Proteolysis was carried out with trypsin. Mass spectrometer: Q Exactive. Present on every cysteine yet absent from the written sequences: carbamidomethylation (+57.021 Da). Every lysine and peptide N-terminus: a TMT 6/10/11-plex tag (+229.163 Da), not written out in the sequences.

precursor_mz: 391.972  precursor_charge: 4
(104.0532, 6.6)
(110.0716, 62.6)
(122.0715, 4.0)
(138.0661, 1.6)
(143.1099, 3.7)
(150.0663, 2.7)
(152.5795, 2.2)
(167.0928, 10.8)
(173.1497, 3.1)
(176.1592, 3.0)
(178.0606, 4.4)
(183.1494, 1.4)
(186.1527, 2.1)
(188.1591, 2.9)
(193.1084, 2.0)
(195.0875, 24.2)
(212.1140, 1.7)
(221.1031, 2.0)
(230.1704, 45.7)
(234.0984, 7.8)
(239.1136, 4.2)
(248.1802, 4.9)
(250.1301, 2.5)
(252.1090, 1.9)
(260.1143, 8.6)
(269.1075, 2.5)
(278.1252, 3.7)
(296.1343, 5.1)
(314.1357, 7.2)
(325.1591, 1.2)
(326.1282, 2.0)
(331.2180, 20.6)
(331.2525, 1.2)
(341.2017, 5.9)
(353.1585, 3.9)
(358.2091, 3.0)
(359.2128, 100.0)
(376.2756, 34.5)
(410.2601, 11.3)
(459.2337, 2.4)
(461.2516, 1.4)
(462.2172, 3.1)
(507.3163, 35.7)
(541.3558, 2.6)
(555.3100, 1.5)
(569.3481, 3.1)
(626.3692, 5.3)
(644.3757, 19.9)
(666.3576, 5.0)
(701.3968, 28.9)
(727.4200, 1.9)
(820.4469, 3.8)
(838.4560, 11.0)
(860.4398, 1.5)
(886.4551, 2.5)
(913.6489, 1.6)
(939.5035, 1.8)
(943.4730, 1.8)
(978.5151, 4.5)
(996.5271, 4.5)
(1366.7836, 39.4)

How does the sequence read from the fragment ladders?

Neutral precursor mass: 1563.859 Da, from m/z 391.972 at charge 4+.

y series, C-terminal residue first, counted from water plus a proton (19.018):
y1 376.2756: +357.2578 = K(+229.16)
y2 507.3163: +131.0407 = M
y3 644.3757: +137.0594 = H
y4 701.3968: +57.0211 = G
y5 838.4560: +137.0592 = H
y6 939.5035: +101.0475 = T
y7 996.5271: +57.0236 = G
The gap from the last y ion to the whole peptide (MH+) is 568.34, which corresponds to a gap of unknown composition

Take a proton (1.007) as the start and read the b series from the N-terminus:
b1 359.2128: +358.2055 = E with the terminal +229.16
b3 569.3481: +210.1353 = a gap, perhaps L/I + P
b4 626.3692: +57.0211 = G
b5 727.4200: +101.0508 = T

Reading, N- to C-terminus: E<210.1353>GTHGHMK (unresolved stretches are given as masses).

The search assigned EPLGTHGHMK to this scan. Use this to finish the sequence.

PL weighs 210.137, for the gap of 210.1353.
Total: 1563.860 Da calculated, 1563.859 Da from the precursor.

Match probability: 99%
Fragment annotation:
m/z 359.2128: b1
m/z 110.0716: imm H
m/z 230.1704: whole tag
m/z 507.3163: y2
m/z 376.2756: y1
m/z 701.3968: y4
m/z 195.0875: int HG
m/z 331.2180: a1
m/z 644.3757: y3
m/z 838.4560: y5
m/z 167.0928: int HG-CO
m/z 104.0532: imm M
m/z 626.3692: b4
m/z 296.1343: int GTH
m/z 996.5271: y7
m/z 978.5151: y7-H2O
m/z 239.1136: int TH
m/z 353.1585: int GTHG
m/z 278.1252: int GTH-H2O
m/z 569.3481: b3
m/z 541.3558: a3
m/z 269.1075: int HM
m/z 326.1282: int GHM
m/z 221.1031: int TH-H2O
m/z 727.4200: b5
m/z 939.5035: y6
m/z 555.3100: y8²⁺
m/z 461.2516: b7²⁺